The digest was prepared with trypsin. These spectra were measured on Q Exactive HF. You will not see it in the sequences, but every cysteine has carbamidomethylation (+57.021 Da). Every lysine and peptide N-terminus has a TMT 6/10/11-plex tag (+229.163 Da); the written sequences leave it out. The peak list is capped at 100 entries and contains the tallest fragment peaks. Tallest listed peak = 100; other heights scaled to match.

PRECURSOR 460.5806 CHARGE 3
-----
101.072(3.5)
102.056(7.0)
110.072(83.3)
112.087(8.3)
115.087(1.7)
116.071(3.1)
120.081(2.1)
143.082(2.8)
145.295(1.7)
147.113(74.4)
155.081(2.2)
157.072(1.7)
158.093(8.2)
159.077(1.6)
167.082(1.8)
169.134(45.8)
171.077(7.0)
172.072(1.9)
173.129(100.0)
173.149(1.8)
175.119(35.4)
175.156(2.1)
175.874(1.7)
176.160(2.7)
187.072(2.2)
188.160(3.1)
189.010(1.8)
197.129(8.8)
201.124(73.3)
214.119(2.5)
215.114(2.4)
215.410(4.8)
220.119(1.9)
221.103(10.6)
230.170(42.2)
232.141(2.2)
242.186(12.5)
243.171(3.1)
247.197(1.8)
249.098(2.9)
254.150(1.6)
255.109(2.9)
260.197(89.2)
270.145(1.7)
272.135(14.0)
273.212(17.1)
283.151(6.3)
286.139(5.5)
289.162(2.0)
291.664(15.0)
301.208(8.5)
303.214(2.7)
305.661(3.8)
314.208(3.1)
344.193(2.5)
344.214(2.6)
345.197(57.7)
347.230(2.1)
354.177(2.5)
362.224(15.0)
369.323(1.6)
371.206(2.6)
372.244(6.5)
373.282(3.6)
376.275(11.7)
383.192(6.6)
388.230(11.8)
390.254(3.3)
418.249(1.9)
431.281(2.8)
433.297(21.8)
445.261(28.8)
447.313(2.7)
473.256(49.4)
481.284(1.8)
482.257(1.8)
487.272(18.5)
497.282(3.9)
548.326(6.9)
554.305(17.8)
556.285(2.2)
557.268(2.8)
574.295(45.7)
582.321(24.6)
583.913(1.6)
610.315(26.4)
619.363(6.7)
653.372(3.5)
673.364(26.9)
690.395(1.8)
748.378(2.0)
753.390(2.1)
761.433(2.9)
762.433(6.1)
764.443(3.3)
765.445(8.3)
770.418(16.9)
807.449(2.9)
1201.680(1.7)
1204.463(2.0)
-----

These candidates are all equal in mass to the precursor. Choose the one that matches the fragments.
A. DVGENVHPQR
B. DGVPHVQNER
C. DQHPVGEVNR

DQHPVGEVNR, option C. How many b and y ions does each candidate match? 2 for A, 2 for B and 10 for C.

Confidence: very strong
Ions assigned:
101.072,imm(Q)
102.056,imm(E)
110.072,imm(H)
112.087,imm(R-17)
158.093,y1-17
175.119,y1
230.170,cleaved tag
254.150,PVG internal
272.135,y2-17
286.139,VGE internal
289.162,y2
305.661,b3(2+)
345.197,b1
371.206,y3-17
383.192,PVGE internal
388.230,y3
445.261,a2
473.256,b2
556.285,y5-18
557.268,y5-17
574.295,y5
582.321,a3
610.315,b3
673.364,y6
753.390,y7-17
770.418,y7